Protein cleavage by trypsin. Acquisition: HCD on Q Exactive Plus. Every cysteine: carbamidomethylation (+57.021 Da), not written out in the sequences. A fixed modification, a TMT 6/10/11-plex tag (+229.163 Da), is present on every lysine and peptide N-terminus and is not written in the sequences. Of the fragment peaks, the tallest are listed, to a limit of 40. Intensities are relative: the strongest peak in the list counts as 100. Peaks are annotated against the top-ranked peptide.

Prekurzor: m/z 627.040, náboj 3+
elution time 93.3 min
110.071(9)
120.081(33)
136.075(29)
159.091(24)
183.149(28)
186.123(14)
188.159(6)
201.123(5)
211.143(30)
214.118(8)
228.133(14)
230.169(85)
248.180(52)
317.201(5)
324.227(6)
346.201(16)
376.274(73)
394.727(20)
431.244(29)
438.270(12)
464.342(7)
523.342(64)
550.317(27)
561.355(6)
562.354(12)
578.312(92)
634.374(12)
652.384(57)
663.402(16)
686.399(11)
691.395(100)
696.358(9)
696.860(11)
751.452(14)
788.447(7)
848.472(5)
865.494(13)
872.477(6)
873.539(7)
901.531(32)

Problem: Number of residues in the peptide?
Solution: 12 residues long.

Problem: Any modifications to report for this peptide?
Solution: Modifications to report: none.

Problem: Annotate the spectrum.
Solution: 376.27 y1+; 523.34 y2+; 652.38 y3+; 751.45 y4+; 865.49 y5+; 317.20 b1+; 431.24 b2+; 578.31 b3+; 691.40 b4+; 788.45 b5+; 901.53 b6+; 634.37 y3-H2O+; 848.47 y5-NH3+; 550.32 a3+; 663.40 a4+; 873.54 a6+; 183.15 int(LP-CO); 186.12 int(NV-CO); 211.14 int(LP); 214.12 int(NV); 228.13 int(LN); 324.23 int(LPL); 438.27 int(PLLN); 120.08 imm. F; 230.17 cleaved tag

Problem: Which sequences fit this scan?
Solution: {"SNFLPLLNVEFK": "99%"}